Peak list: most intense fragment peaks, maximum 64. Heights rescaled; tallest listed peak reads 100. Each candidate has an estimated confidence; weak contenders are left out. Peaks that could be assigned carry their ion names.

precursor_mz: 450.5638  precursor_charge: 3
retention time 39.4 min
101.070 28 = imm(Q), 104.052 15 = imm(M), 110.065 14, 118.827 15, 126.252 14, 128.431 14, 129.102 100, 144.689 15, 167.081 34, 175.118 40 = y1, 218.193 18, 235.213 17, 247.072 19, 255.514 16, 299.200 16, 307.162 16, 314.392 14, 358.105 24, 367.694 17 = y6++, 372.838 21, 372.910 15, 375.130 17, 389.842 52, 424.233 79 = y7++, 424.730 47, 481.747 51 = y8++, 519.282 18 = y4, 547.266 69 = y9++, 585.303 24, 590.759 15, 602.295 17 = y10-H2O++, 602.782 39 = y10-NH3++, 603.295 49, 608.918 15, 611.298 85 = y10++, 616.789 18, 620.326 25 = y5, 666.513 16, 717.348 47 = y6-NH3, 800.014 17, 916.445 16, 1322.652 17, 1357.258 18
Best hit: KQMDLNTGRMR
Assignment confidence: very high, 99%
Mods: none | Elemental formula: C53H96N20O17S2 | Monoisotopic mass: 1348.6704 Da | Precursor error: -0.6 ppm | Intensity explained: 43% | Cleavages seen: 8 of 10 | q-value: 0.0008 | Source protein: Ribosome biogenesis protein BMS1 homolog (BMS1, Q14692) | Location: 418-428 | Taxon: Homo sapiens | Order not fixed by the main ion series: G8-M10

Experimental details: The sample was prepared from Homo sapiens. Conditions of this sample: material: peripheral blood mononuclear cells; clinical group: acute myeloid leukemia; extract: HLA-bound peptides (immunoprecipitation). The analysis was done without digesting the sample with a protease. Spectra were acquired by HCD fragmentation.